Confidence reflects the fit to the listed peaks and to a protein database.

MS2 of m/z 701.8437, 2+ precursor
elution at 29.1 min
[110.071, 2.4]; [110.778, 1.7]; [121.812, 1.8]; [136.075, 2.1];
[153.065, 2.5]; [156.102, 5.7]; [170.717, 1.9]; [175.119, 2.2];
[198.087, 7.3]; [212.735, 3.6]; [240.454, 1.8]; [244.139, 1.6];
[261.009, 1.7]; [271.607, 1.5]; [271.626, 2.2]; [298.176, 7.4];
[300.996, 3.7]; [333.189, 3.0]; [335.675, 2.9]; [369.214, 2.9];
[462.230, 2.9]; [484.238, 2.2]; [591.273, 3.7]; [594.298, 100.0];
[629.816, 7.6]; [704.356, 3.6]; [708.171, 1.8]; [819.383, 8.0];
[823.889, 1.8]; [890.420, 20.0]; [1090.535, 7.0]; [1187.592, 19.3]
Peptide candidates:
#1 GSAPK(lac)ADLEETGR (very likely)
Modifications: lactylation on K5
Intensity explained: 83%
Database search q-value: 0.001
Source protein: ATP synthase subunit alpha (LOC113206634, A0A482JNV8)
Location: 59-71
Measured neutral mass: 1401.673 Da
Order not shown by the fragments: G1-S2, T11-G12
Marked peaks:
[110.071, 2.4] [unassigned]; [110.778, 1.7] [unassigned]; [121.812, 1.8] [unassigned]; [136.075, 2.1] [unassigned];
[153.065, 2.5] [unassigned]; [156.102, 5.7] [unassigned]; [170.717, 1.9] [unassigned]; [175.119, 2.2] [y1];
[198.087, 7.3] [b3-H2O]; [212.735, 3.6] [unassigned]; [240.454, 1.8] [unassigned]; [244.139, 1.6] [unassigned];
[261.009, 1.7] [unassigned]; [271.607, 1.5] [unassigned]; [271.626, 2.2] [unassigned]; [298.176, 7.4] [int(PK(lac))];
[300.996, 3.7] [unassigned]; [333.189, 3.0] [y3]; [335.675, 2.9] [unassigned]; [369.214, 2.9] [int(APK(lac))];
[462.230, 2.9] [y4]; [484.238, 2.2] [int(PK(lac)AD)]; [591.273, 3.7] [y5]; [594.298, 100.0] [y10^2];
[629.816, 7.6] [y11^2]; [704.356, 3.6] [y6]; [708.171, 1.8] [unassigned]; [819.383, 8.0] [y7];
[823.889, 1.8] [unassigned]; [890.420, 20.0] [y8]; [1090.535, 7.0] [y9]; [1187.592, 19.3] [y10]

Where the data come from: This one is from Frankliniella sp. BIOUG14947-G11. Survey of lysine lactylation across the proteome of the western flower thrips, a vector of plant viruses. Whole thrips proteins were digested and lactylated peptides were enriched with an anti-lactyllysine antibody; there are no experimental groups. The proteins were cleaved with trypsin. Instrument = Q Exactive HF; fragmentation = HCD.